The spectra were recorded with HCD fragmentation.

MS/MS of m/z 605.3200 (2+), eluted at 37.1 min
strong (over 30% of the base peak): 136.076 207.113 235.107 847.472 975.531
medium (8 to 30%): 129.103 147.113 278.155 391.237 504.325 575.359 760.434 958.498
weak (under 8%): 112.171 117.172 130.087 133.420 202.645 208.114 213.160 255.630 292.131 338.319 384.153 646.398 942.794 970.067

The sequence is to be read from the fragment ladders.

A neutral mass of 1208.625 Da follows from the precursor at m/z 605.3200 with charge 2+.

y series read C-terminus first; origin at water plus a proton (19.018):
y1 147.113: +128.095 = K
y2 278.155: +131.042 = M
y3 391.237: +113.082 = L/I
y4 504.325: +113.088 = L/I
y5 575.359: +71.034 = A
y6 646.398: +71.039 = A
y7 760.434: +114.036 = N
y8 847.472: +87.038 = S
y9 975.531: +128.059 = Q
Last y ion to whole peptide (MH+): 234.10 = possibly A + Y, or F + S, or H + P (order not shown)

These steps get as far as {234.10}QSNAALLMK, leaving the gaps open. Each L may be isoleucine.

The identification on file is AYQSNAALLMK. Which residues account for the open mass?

AY accounts for the 234.10 gap (calc. 234.100).
Peptide mass: 1208.622 Da (calculated).

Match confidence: secure, 99%
Annotated peaks: y1-H2O 129.103, y1-NH3 130.087, Y immonium 136.076, y1 147.113, a2 207.113, b2 235.107, y2 278.155, internal-YQ 292.131, y3 391.237, y4 504.325, y5 575.359, y6 646.398, y7 760.434, y8 847.472, y9-NH3 958.498, y9 975.531